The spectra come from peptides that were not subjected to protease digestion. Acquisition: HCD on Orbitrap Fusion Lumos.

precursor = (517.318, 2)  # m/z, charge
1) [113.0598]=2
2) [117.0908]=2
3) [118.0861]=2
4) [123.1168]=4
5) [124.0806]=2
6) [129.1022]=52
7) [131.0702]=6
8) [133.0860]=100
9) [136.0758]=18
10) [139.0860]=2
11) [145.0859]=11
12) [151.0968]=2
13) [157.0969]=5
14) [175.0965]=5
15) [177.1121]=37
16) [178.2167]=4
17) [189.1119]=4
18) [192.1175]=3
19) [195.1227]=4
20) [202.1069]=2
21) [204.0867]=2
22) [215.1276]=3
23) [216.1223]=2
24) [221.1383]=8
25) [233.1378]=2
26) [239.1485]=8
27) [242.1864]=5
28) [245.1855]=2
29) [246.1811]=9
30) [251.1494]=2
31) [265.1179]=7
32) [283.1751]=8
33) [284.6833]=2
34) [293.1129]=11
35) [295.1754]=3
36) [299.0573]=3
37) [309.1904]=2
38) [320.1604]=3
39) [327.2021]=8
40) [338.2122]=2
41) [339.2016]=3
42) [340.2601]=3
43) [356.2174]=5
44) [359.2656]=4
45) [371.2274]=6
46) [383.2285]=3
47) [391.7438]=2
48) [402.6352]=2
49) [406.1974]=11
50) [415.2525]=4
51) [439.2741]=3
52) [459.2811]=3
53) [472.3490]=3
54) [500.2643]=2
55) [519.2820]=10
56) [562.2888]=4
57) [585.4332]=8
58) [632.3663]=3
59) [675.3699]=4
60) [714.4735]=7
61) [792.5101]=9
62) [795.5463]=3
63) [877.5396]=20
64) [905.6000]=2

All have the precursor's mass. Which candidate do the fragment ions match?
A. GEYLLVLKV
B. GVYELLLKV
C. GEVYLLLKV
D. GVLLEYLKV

B.

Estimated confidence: 0.99
Peaks accounted for: {"129.1022": "a2", "877.5396": "y7", "136.0758": "immonium Y", "406.1974": "YEL internal", "519.2820": "YELL internal", "246.1811": "y2", "585.4332": "y5", "714.4735": "y6", "157.0969": "b2", "356.2174": "ELL internal", "675.3699": "b6", "359.2656": "y3", "562.2888": "b5", "472.3490": "y4", "340.2601": "LLL internal", "439.2741": "y7(2+)", "320.1604": "b3", "139.0860": "b2-H2O", "118.0861": "y1"}